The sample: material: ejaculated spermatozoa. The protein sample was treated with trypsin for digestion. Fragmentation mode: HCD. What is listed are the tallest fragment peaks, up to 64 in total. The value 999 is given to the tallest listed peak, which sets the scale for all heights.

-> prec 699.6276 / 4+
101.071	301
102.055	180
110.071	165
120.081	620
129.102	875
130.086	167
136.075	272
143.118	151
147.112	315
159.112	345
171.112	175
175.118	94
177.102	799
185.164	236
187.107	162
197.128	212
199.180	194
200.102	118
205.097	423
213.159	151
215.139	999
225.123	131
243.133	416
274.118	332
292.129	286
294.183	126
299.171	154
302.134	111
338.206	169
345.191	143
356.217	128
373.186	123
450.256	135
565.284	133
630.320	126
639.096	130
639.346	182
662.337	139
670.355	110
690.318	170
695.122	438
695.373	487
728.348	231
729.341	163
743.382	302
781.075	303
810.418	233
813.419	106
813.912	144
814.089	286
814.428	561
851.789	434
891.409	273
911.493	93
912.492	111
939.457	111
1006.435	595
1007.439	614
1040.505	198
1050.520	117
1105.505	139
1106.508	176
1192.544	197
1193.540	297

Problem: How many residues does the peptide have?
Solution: The peptide is 24 residues long.

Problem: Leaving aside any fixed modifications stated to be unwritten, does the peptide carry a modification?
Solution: The answer is yes: carbamidomethylation on C21.

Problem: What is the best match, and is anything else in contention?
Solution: EIIVIKDTEKKDQSKTEGSVC[Carbamidomethyl]LFK, probability 99%

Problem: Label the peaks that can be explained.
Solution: 101.07 -> immonium Q | 102.06 -> a(1) | 120.08 -> immonium F | 129.10 -> y(1)-H2O | 130.09 -> y(1)-NH3 | 147.11 -> y(1) | 215.14 -> a(2) | 225.12 -> b(2)-H2O | 243.13 -> b(2) | 294.18 -> y(2) | 338.21 -> b(3)-H2O | 356.22 -> b(3) | 639.10 -> y(22)^4+ | 639.35 -> y(22)^4+ 13C | 662.34 -> y(17)^3+ | 695.12 -> parent-H2O^4+ | 695.37 -> parent-NH3^4+ | 743.38 -> y(19)^3+ | 781.08 -> y(20)^3+ | 810.42 -> y(7) | 813.91 -> y(14)^2+ | 814.09 -> y(21)^3+ | 814.43 -> y(21)^3+ 13C | 851.79 -> y(22)^3+ | 939.46 -> y(8) | 1040.51 -> y(9) | 1050.52 -> y(18)^2+